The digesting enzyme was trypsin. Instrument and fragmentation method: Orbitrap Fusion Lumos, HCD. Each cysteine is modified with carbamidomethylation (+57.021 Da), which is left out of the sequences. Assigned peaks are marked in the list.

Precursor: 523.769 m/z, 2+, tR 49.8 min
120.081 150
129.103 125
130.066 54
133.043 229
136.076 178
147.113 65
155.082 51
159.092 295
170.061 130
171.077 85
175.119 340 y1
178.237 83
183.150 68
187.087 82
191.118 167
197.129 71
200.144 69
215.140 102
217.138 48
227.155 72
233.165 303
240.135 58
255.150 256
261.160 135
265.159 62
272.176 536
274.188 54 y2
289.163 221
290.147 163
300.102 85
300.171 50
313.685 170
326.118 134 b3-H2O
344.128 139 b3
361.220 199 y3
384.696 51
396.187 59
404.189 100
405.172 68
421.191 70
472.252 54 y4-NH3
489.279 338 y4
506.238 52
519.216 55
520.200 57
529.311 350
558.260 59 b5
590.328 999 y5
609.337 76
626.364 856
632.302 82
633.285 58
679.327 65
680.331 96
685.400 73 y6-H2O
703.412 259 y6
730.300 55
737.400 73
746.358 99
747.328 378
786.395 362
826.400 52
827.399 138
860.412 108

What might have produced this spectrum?
(-17.03)-QTMLTQSVR
Confidence in the match: high
Alternative assignments: none found

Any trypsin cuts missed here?
Missed cleavages: none.